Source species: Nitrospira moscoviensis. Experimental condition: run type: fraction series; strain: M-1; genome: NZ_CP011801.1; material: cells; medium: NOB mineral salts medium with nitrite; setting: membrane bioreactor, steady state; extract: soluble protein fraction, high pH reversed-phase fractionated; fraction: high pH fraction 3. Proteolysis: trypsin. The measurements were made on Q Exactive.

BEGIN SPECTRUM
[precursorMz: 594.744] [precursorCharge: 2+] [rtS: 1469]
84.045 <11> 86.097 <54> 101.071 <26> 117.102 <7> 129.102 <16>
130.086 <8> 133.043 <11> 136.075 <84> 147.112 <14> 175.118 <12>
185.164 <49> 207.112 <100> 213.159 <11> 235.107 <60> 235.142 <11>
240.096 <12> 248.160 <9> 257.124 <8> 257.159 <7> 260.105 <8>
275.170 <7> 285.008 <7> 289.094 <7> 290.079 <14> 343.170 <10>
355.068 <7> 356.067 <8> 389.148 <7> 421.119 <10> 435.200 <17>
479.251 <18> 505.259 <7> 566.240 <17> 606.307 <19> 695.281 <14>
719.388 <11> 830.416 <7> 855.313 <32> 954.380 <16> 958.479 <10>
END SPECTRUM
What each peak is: a2 207.112, Y immonium 136.075, b2 235.107, y6 855.313, Q immonium 101.071, y3 435.200, y4 566.240, y7 954.380, y1-H2O 129.102, internal-C[Carbamidomethyl]E 290.079, y1 147.112, y5 695.281, E-H2O immonium 84.045, C(cam) immonium 133.043, internal-C[Carbamidomethyl]EM 421.119, y1-NH3 130.086, internal-VC[Carbamidomethyl] 260.105, internal-VC[Carbamidomethyl]E 389.148, y2 275.170, internal-C[Carbamidomethyl]Q 289.094, y2-H2O 257.159
Best match: AYVC[Carbamidomethyl]EMC[Carbamidomethyl]QK
Probability correct: 99%
Modifications: carbamidomethylation on C4 and carbamidomethylation on C7; Theoretical neutral mass: 1187.4773 Da; Protein match: Large ribosomal subunit protein bL28 (rpmB, A0A0K2GBJ7); Residues: 2-10; Measured neutral mass: 1187.473 Da